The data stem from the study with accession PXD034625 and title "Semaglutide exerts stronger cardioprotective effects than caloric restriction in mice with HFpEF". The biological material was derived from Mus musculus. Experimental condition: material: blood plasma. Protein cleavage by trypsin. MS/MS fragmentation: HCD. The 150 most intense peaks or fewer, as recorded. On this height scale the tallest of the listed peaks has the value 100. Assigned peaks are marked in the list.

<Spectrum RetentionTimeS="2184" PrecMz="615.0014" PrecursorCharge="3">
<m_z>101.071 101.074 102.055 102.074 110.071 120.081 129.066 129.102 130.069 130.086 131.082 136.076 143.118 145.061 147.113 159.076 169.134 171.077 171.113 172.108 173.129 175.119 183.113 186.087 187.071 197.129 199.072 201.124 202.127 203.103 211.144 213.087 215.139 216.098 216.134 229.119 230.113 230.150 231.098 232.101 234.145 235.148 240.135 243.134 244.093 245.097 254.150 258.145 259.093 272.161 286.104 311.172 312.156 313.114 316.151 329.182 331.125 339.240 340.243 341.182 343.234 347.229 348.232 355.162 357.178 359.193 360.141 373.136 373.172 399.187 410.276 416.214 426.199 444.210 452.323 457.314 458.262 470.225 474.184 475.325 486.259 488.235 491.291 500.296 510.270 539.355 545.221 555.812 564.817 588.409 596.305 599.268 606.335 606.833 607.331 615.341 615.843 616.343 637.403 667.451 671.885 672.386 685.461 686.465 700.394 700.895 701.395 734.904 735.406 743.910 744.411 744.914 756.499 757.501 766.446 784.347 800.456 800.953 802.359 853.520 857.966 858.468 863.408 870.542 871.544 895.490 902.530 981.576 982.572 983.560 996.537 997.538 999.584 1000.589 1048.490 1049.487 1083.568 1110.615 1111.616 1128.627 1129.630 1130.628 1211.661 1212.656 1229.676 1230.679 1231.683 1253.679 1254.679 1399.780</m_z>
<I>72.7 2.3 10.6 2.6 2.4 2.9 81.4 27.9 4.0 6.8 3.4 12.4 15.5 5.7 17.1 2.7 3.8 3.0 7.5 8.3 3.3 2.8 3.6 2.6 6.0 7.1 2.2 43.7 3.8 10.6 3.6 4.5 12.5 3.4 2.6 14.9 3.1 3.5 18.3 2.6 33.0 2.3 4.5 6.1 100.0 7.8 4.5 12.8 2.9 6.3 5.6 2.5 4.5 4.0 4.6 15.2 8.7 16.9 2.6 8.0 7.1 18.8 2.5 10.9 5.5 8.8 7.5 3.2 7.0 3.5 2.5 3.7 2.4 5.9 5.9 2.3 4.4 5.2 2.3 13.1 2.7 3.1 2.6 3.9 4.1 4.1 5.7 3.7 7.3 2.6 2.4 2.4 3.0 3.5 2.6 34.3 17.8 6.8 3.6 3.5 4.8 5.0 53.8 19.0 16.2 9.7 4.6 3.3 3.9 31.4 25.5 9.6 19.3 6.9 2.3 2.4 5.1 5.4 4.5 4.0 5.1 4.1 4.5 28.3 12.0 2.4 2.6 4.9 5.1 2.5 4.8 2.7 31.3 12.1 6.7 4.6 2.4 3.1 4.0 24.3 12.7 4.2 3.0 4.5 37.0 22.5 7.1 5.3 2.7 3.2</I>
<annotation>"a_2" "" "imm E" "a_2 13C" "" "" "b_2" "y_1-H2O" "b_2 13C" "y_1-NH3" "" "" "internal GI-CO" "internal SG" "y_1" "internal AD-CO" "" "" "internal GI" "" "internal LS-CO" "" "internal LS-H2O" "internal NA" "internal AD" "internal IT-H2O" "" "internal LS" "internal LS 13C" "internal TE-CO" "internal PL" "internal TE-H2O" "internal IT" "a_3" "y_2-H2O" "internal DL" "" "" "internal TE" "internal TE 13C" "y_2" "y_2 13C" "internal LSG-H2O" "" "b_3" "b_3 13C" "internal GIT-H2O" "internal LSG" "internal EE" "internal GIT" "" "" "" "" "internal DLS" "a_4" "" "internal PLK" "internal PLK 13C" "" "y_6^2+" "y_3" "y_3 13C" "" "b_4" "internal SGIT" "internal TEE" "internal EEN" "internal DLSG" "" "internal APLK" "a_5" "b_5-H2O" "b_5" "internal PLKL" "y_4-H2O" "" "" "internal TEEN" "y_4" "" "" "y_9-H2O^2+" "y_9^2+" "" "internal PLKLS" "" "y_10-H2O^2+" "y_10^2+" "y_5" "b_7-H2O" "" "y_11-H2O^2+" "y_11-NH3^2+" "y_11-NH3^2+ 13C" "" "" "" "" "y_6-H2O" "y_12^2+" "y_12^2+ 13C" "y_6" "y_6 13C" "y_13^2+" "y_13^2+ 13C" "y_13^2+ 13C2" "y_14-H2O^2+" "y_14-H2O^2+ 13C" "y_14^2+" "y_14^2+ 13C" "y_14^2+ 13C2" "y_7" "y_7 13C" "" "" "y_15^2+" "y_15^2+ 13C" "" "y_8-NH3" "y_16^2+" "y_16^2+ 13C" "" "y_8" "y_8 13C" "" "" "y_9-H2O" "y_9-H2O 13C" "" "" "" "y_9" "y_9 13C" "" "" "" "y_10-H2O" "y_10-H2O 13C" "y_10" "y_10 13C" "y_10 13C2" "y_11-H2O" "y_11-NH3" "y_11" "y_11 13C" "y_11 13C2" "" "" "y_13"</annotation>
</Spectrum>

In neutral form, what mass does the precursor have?
A neutral mass of 1841.982 Da follows from (m/z − 1.00728) × 3.

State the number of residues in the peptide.
18 residues in total.

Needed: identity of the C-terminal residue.
Lysine (K).

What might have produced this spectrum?
GADLSGITEENAPLKLSK
Posterior probability: 0.99

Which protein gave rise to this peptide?
Alpha-1-antitrypsin 1-2 (Serpina1b, P22599), residues 333 to 350 (not unique: other genes encoding it, 1).

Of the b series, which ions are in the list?
b2, b3, b4 and b5.

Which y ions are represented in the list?
y1, y2, y3, y4, y5, y6, y7, y8, y9, y10, y11, y12, y13, y14, y15 and y16.

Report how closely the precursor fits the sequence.
Theoretical m/z 614.9984; mass error +4.8 ppm.